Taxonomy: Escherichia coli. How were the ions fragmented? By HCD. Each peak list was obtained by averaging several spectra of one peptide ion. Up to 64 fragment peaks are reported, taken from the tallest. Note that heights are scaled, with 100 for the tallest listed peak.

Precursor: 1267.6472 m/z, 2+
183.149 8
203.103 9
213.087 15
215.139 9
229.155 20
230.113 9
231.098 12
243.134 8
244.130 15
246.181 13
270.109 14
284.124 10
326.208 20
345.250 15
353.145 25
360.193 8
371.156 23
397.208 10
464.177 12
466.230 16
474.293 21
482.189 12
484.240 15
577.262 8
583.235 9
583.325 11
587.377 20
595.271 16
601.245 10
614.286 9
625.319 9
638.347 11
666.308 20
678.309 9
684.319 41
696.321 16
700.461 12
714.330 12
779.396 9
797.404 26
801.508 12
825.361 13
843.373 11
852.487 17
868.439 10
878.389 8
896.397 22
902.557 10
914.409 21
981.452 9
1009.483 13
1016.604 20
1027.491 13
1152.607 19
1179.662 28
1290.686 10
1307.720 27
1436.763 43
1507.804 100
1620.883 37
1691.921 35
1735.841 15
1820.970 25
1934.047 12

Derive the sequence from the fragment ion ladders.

For precursor m/z 1267.6472 and charge 2+: neutral mass 2533.280 Da.

y series read C-terminus first; origin at water plus a proton (19.018):
y2 246.181: +227.163 = a gap that could be K + V
y3 345.250: +99.069 = V
y4 474.293: +129.043 = E
y5 587.377: +113.084 = L/I
y6 700.461: +113.084 = L/I
y7 801.508: +101.047 = T
y8 902.557: +101.049 = T
y9 1016.604: +114.047 = N
y10 1179.662: +163.058 = Y
y11 1307.720: +128.058 = Q
y12 1436.763: +129.043 = E
y13 1507.804: +71.041 = A
y14 1620.883: +113.079 = L/I
y15 1691.921: +71.038 = A
y16 1820.970: +129.049 = E
y17 1934.047: +113.077 = L/I
Spacing between the final y ion and MH+: 600.24 = an open gap

From the N-terminus, the b series, with one proton (1.007) as its origin:
b2 231.098: +230.091 = a gap that could be E + T, or M + V
b(n) 601.245: +370.147 = an open gap
b(n) 714.330: +113.085 = L/I
b(n) 843.373: +129.043 = E
b(n) 914.409: +71.036 = A
b(n) 1027.491: +113.082 = L/I

That gives {230.091}{370.147}LEALAEQYNTTLLEV{227.163}; these steps do not settle the rest. Any L could be I.

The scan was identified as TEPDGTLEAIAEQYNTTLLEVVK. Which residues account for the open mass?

Gap 230.091 -> TE (230.090)
Gap 370.147 -> PDGT (370.149)
Gap 227.163 -> VK (227.163)
The peptide's calculated mass is 2533.280 Da.

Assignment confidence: high, 99%
Fragment matches: a2 = 203.103, b2-H2O = 213.087, internal-TL = 215.139, y2-NH3 = 229.155, b2 = 231.098, internal-LE = 243.134, y2 = 246.181, internal-PDG = 270.109, y3 = 345.250, internal-PDGT = 371.156, y4 = 474.293, b5-H2O = 482.189, internal-PDGTL = 484.240, b6-H2O = 583.235, y5 = 587.377, b6 = 601.245, b7-H2O = 696.321, y6 = 700.461, b7 = 714.330, y7 = 801.508, b8-H2O = 825.361, b8 = 843.373, b9-H2O = 896.397, y8 = 902.557, b9 = 914.409, b10-H2O = 1009.483, y9 = 1016.604, b10 = 1027.491, y21²⁺ = 1152.607, y10 = 1179.662, y11-NH3 = 1290.686, y11 = 1307.720, y12 = 1436.763, y13 = 1507.804, y14 = 1620.883, y15 = 1691.921, y16 = 1820.970, y17 = 1934.047